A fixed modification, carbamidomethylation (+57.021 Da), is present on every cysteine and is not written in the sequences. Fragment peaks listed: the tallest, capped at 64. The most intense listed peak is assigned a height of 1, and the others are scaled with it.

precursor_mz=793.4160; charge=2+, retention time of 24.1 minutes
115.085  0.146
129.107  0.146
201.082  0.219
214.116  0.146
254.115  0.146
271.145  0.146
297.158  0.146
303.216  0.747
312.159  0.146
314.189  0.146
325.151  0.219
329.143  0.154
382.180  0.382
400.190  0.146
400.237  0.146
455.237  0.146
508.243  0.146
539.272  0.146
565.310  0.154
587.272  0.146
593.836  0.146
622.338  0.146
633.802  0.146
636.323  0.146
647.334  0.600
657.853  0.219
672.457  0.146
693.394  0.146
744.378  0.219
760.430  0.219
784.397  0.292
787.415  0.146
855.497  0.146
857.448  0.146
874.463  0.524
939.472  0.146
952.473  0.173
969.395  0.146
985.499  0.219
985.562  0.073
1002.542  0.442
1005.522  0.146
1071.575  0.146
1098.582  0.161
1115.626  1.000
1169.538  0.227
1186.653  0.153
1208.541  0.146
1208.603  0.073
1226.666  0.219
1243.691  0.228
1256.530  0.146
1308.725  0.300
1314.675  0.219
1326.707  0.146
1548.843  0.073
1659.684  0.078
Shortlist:
1. EAAAGALQNITAGDKR: 0.99
Elemental formula: C65H112N22O24
Explained intensity: 45%
Bonds covered: 9 of 15
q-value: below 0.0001
Residues the ladder does not order: E1-A3, T11-D14, K15-R16
Identified fragments:
115.085  0.146 ?
129.107  0.146 ?
201.082  0.219 ?
214.116  0.146 ?
254.115  0.146 b3-H2O
271.145  0.146 ?
297.158  0.146 ?
303.216  0.747 y2
312.159  0.146 ?
314.189  0.146 ?
325.151  0.219 b4-H2O
329.143  0.154 ?
382.180  0.382 ?
400.190  0.146 b5
400.237  0.146 y3-H2O
455.237  0.146 ?
508.243  0.146 ?
539.272  0.146 ?
565.310  0.154 ?
587.272  0.146 ?
593.836  0.146 y11^2
622.338  0.146 y12^2
633.802  0.146 ?
636.323  0.146 ?
647.334  0.600 ?
657.853  0.219 y13^2
672.457  0.146 ?
693.394  0.146 ?
744.378  0.219 ?
760.430  0.219 y7
784.397  0.292 ?
787.415  0.146 ?
855.497  0.146 ?
857.448  0.146 y8-NH3
874.463  0.524 y8
939.472  0.146 b10
952.473  0.173 ?
969.395  0.146 ?
985.499  0.219 y9-NH3
985.562  0.073 ?
1002.542  0.442 y9
1005.522  0.146 ?
1071.575  0.146 ?
1098.582  0.161 y10-NH3
1115.626  1.000 y10
1169.538  0.227 ?
1186.653  0.153 y11
1208.541  0.146 ?
1208.603  0.073 ?
1226.666  0.219 y12-NH3
1243.691  0.228 y12
1256.530  0.146 ?
1308.725  0.300 ?
1314.675  0.219 ?
1326.707  0.146 ?
1548.843  0.073 ?
1659.684  0.078 ?

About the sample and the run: Source organism: Cyprinus carpio. Conditions of this sample: material: skin mucus; treatment: Ichthyophthirius multifiliis exposure by cohabitation; time: 1 day post-exposure; group: exposed 1 day. The proteins had been digested by trypsin. MS/MS acquired on TripleTOF 5600.